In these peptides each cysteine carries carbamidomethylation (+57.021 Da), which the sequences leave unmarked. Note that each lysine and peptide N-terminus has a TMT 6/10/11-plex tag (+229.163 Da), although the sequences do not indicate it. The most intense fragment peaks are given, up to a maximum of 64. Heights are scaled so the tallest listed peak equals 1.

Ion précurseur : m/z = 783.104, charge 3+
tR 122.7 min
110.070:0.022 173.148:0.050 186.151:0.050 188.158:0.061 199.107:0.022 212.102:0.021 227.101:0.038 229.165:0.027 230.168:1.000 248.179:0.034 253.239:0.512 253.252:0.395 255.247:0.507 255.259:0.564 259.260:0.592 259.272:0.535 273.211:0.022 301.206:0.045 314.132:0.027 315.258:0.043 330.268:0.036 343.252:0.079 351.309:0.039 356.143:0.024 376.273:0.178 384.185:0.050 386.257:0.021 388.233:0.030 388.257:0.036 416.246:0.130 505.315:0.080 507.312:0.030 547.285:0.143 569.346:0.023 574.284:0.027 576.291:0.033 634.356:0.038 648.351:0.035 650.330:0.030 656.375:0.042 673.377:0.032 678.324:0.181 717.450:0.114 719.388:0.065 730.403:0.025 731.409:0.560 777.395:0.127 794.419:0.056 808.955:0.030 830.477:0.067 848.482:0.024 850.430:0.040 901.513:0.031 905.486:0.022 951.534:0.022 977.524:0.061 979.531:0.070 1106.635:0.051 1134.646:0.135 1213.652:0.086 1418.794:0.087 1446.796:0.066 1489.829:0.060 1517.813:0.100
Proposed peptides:
1. WMMVKPNTAVPEEK [firm]
Explained intensity: 42%
Bonds covered: 12 of 13
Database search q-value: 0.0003
Species: Mytilus galloprovincialis
Measured neutral mass: 2346.290 Da
Residues the ladder does not order: P6-N7
Marked peaks: cleaved tag (230.17) | y4 (731.41) | b3 (678.32) | y1 (376.27) | b2 (547.29) | b5 (1134.65) | b1 (416.25) | b4 (777.40) | b9 (1517.81) | a8 (1418.79) | y9 (1213.65) | y2 (505.32) | y5 (830.48) | b8 (1446.80) | a9 (1489.83) | int PNTA (384.19) | y3 (634.36) | b7++ (673.38) | y6 (901.51) | a3 (650.33) | b10++ (808.96) | int PEE (356.14)

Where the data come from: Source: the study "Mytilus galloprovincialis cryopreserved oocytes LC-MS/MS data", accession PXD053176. The sample comes from Mytilus galloprovincialis. Experimental condition: material: oocytes; multiplexed conditions: seawater control, DMSO 1.5 M, ethylene glycol 1.5 M, each cryoprotectant with flash freezing or monitored slow freezing; fraction: 7. Enzyme used for proteolysis: trypsin. Which instrument? LTQ Orbitrap Elite.